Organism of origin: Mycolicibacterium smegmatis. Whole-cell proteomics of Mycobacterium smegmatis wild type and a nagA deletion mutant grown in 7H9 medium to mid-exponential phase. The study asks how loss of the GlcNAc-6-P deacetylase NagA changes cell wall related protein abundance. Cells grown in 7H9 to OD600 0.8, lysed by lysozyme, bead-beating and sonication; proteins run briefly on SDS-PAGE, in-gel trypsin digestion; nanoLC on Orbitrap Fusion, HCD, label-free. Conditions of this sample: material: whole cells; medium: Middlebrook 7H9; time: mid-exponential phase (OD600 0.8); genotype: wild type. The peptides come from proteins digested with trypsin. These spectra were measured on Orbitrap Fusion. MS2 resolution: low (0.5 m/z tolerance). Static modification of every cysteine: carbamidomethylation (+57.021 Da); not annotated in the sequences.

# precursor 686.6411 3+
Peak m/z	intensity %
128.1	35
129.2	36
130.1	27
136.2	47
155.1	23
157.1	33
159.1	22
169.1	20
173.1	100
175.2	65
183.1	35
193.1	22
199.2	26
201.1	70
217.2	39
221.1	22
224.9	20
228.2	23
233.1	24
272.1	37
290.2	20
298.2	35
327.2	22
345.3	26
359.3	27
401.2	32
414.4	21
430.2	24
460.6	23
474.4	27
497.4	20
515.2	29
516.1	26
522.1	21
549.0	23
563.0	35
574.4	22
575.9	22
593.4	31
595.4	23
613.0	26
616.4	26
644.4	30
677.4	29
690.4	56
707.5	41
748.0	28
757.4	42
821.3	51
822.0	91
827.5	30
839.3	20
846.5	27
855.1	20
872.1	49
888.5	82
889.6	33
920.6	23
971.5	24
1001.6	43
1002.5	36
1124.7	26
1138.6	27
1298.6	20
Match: VTDTPMDCHLMIENPER
Est. probability: 0.99
Theoretical neutral mass: 2056.9016 Da
Share of listed intensity explained: 39%
Bond coverage: 13 of 16
Species: Mycolicibacterium smegmatis
Residues whose order the peaks leave open: V1-T2, P5-M6, P15-E16
Fragment annotation: 157.1 -> y_1-H2O, 173.1 -> a_2, 175.2 -> y_1, 201.1 -> b_2, 298.2 -> b_3-H2O, 401.2 -> y_3, 460.6 -> b_8^2, 515.2 -> y_4, 644.4 -> y_5, 707.5 -> y_11^2, 757.4 -> y_6, 821.3 -> y_13^2, 872.1 -> y_14^2, 888.5 -> y_7, 889.6 -> y_7 iso1, 920.6 -> y_15-H2O^2, 1001.6 -> y_8, 1138.6 -> y_9, 1298.6 -> y_10